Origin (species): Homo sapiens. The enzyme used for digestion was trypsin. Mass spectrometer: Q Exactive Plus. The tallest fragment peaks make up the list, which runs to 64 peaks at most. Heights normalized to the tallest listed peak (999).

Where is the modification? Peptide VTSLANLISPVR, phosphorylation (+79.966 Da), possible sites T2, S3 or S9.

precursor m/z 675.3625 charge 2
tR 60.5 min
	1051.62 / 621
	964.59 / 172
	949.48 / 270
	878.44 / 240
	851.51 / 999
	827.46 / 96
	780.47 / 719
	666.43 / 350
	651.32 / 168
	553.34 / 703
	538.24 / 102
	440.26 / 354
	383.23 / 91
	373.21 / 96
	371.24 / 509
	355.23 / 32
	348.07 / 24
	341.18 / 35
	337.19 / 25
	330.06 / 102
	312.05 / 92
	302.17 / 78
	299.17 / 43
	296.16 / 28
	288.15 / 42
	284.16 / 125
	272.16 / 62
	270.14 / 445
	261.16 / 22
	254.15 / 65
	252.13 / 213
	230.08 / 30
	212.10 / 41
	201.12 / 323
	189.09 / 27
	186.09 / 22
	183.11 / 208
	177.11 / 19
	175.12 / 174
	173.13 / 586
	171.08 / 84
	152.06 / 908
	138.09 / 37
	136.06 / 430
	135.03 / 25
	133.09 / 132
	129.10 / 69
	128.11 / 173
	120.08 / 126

There is a fit between y5 at 651.32, y7 at 878.44 and y8 at 949.48 and S9, and none between y5 at 651.32, y7 at 878.44 and y8 at 949.48 and S3. The site that agrees with b2 at 201.12, y7 at 878.44 and y8 at 949.48 is S9 and not T2. Localized to S9: VTSLANLIS(+79.97)PVR.

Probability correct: 99%
Ion assignments: 171.08 int. TS-H2O, 173.13 a2, 175.12 y1, 183.11 b2-H2O, 186.09 int. AN, 189.09 int. TS, 201.12 b2, 254.15 int. SLA-H2O, 270.14 b3-H2O, 272.16 int. SLA, 284.16 int. TSL-H2O, 288.15 b3, 299.17 int. LAN, 302.17 int. TSL, 371.24 y3, 373.21 int. TSLA, 383.23 b4-H2O, 440.26 y4-H3PO4, 538.24 y4, 553.34 y5-H3PO4, 651.32 y5, 666.43 y6-H3PO4, 780.47 y7-H3PO4, 851.51 y8-H3PO4, 878.44 y7, 949.48 y8, 964.59 y9-H3PO4, 1051.62 y10-H3PO4